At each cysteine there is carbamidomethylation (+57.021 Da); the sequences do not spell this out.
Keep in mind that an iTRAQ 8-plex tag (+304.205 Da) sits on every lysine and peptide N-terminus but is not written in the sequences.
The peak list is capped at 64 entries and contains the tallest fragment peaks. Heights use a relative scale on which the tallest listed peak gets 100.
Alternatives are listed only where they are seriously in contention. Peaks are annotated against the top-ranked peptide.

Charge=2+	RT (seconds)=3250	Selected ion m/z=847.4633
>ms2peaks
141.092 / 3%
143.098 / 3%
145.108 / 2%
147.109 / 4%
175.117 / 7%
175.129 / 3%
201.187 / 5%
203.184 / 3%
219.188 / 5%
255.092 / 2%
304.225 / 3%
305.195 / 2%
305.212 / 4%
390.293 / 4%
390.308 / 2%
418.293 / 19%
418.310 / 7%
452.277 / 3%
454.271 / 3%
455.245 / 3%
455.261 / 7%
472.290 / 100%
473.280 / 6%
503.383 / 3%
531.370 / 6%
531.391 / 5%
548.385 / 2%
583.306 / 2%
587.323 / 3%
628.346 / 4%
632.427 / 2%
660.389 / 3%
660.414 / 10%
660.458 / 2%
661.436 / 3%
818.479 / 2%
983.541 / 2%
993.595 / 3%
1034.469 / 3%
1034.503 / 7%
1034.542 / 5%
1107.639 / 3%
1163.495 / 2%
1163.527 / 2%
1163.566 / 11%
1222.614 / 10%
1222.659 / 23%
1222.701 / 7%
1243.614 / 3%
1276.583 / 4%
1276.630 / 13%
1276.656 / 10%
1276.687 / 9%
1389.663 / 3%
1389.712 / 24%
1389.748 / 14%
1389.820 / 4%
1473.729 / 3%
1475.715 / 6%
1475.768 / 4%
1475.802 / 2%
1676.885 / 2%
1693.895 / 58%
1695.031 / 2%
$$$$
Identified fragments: 175.117 (y1+ +R); 472.290 (y4+ +PSL); 587.323 (y5+ +D); 1034.503 (y8+ +WFN); 1163.566 (y9+ +E); 1276.630 (y10+ +L); 418.293 (b1+ +L); 531.370 (b2+ +L); 660.414 (b3+ +E); 1222.659 (b7+); 454.271 (y4-H2O+); 455.261 (y4-NH3+); 1389.712 (b9-NH3+); 390.308 (a1+); 503.383 (a2+); 632.427 (a3+); 305.212 (whole tag)
Call: LLEWFNDPSLR, 99%
Modified residues: only the fixed ones | Formula: C72[13C]7H120N19[15N]O21 | Monoisotopic mass: 1692.9142 Da | Precursor error: -1.3 ppm | Matched intensity: 50% | From protein: Rap guanine nucleotide exchange factor 2 (RAPGEF2, A0ABI7X5I5) | Position in protein: 477-487 | Observed mass: 1692.912 Da

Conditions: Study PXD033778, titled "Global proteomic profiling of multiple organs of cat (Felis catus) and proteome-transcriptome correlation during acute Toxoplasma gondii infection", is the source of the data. The sample originates from Felis catus. Sample conditions: time: 7 days post-infection. Digestion was done with trypsin. Acquisition was done on TripleTOF 5600.